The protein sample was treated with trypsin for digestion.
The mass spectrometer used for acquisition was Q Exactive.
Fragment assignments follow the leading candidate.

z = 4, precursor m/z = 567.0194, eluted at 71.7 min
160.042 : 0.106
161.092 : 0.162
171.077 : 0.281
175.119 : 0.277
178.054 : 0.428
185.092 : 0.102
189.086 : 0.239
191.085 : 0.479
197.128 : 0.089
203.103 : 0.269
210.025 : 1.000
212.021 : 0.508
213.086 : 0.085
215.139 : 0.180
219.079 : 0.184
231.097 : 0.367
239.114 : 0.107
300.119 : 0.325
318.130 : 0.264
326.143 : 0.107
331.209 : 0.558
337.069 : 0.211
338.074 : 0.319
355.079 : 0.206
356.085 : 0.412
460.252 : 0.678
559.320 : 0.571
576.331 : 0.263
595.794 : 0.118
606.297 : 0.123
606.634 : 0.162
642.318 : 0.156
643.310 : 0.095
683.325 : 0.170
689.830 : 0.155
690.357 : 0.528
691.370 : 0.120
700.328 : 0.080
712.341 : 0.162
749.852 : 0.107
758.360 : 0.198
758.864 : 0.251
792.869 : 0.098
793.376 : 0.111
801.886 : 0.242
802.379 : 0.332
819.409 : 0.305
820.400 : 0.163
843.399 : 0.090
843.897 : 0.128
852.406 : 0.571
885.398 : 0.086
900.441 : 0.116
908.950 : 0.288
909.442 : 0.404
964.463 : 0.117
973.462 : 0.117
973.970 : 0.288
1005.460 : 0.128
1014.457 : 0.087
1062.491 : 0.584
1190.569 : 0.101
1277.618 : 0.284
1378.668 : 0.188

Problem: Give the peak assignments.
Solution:
175.119,y1
331.209,y3
460.252,y4
559.320,y5
690.357,y6
819.409,y7
1005.460,y9
1062.491,y10
1190.569,y11
595.794,y11^2
1277.618,y12
1378.668,y13
689.830,y13^2
758.360,y14^2
801.886,y15^2
852.406,y16^2
908.950,y17^2
606.297,y17^3
973.462,y18^2
219.079,b2
802.379,y7-17
749.852,y14-17^2
792.869,y15-18^2
793.376,y15-17^2
843.399,y16-18^2
843.897,y16-17^2
900.441,y17-17^2
964.463,y18-18^2
191.085,a2
161.092,int(ST-28)
171.077,int(ST-18)
189.086,int(ST)
197.128,int(IT-18)
203.103,int(TE-28)
213.086,int(TE-18)
215.139,int(IT)
231.097,int(TE)
239.114,int(HT)
300.119,int(STE-18)
318.130,int(STE)
326.143,int(TSH)
606.634,y17^3+i
758.864,y14^2+i

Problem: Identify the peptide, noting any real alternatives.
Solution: MSTEITSHTSKGGEEMVEGVR, 99%

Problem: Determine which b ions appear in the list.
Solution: b2.

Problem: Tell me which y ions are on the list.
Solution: y1, y3, y4, y5, y6, y7, y9, y10, y11, y12, y13, y14, y15, y16, y17 and y18.

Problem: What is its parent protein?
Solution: Uncharacterized protein (C3747_146g35, A0A2V2W7M5, Trypanosoma cruzi), residues 449 to 469.

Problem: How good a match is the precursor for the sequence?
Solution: Expected m/z 567.0176; deviation +3.2 ppm.